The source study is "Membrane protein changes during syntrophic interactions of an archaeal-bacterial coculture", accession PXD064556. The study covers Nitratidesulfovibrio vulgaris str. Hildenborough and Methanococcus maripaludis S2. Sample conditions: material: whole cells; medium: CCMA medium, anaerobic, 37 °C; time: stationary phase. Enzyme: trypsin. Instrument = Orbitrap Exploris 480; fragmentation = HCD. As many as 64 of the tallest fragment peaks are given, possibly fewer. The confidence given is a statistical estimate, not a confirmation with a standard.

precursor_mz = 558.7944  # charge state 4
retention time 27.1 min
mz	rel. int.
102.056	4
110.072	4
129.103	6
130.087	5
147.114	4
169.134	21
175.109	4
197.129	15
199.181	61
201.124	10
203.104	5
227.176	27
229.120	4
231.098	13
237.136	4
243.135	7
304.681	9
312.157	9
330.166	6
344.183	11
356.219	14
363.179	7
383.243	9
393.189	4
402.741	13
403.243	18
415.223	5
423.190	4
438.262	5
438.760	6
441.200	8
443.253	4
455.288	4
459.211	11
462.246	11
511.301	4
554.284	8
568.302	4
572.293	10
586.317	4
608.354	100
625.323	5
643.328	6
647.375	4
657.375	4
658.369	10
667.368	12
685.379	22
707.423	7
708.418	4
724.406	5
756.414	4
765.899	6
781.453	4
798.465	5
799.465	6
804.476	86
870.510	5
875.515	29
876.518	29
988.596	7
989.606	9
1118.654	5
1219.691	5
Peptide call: TTEELKPENIDMAIIKDSGK 0.60
Neutral mass: 2231.148 Da
Peak identities:
- 147.114: y1
- 647.375: y6
- 765.899: y14^2
- 203.104: b2
- 129.103: y1-18
- 130.087: y1-17
- 175.109: a2
- 554.284: p-18^4
- 102.056: immonium E
Probable co-eluting peptide: LLEVTEIAPVPQHVK [z=3] - b2 227.176, b3 356.219, y3 383.243, b4 455.288, y4 511.301, y5 608.354, b6 685.379, y6 707.423, b7 798.465, y7 804.476, y8 875.515, y9 988.596